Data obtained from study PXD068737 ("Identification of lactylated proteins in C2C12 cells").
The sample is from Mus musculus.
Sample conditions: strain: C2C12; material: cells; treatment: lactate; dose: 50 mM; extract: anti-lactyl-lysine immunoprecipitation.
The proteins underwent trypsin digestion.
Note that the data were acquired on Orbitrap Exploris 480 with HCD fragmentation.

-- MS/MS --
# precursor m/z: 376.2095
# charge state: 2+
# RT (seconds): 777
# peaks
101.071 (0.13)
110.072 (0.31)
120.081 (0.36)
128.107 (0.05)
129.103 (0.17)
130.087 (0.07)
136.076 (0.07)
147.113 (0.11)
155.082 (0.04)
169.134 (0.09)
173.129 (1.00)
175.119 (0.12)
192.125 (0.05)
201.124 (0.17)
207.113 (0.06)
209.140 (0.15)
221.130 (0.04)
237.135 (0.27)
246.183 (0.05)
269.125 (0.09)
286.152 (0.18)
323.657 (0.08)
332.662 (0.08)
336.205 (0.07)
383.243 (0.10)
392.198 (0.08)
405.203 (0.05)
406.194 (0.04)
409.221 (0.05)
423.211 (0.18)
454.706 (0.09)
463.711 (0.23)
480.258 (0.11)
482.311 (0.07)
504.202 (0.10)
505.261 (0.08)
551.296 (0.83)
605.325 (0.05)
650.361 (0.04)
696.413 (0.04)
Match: TVAASFR (secure)
Molecular formula: C33H54N10O10; Mass error: +2.7 ppm; Backbone bonds with an ion: 5 of 6; From protein: LIM domain and actin-binding protein 1 (Lima1, Q9ERG0); Measured neutral mass: 750.404 Da; Specificity: one end was not made by the enzyme; Residues whose order the peaks leave open: S5-F6
Ions assigned:
175.12 → y1+
409.22 → y3+
480.26 → y4+
551.30 → y5+
650.36 → y6+
201.12 → b2+
392.20 → y3-NH3+
173.13 → a2+
120.08 → immonium F